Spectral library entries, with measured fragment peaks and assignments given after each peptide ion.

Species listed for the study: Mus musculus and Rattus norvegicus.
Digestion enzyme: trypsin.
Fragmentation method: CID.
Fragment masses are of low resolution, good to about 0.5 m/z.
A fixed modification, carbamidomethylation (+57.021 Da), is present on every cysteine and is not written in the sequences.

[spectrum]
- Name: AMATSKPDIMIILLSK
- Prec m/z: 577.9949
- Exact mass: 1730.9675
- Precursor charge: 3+
[175.06,2]
[202.97,3]
[226.05,2]
[234.16,1]
[339.43,1]
[343.89,2]
[347.23,3] "y3"
[354.25,1]
[367.32,2]
[409.50,3] "y7(2+)"
[435.34,1]
[444.37,2]
[446.33,1]
[449.46,2]
[460.35,3] "y4"
[462.27,1]
[479.28,2]
[486.00,2]
[504.83,4]
[509.96,1]
[514.98,3]
[520.79,2]
[523.99,1]
[535.81,1]
[548.44,3]
[550.39,1]
[551.59,4]
[602.45,2]
[616.53,2]
[623.46,1]
[627.38,1]
[635.89,2] "y11(2+)"
[636.79,2]
[644.41,2]
[652.67,2]
[665.60,2]
[668.66,1]
[674.17,9]
[674.95,5]
[679.79,7]
[686.53,9] "y6"
[687.50,3]
[693.50,4] "b13(2+)"
[694.66,2]
[721.48,1]
[723.84,1]
[724.47,1]
[730.24,20] "y13(2+)"
[734.55,1]
[741.16,1]
[743.76,1]
[749.89,2]
[752.61,4]
[756.76,22] "y14-H2O(2+)"
[765.69,100] "y14(2+)"
[766.54,5]
[774.45,14] "a8"
[802.48,4] "b8"
[817.57,3] "y7"
[831.46,2]
[913.49,1]
[915.53,3] "b9"
[916.51,1] "b9+i"
[930.57,4] "y8"
[1046.57,2] "b10"
[1142.76,1]
Match confidence: near certain, 99%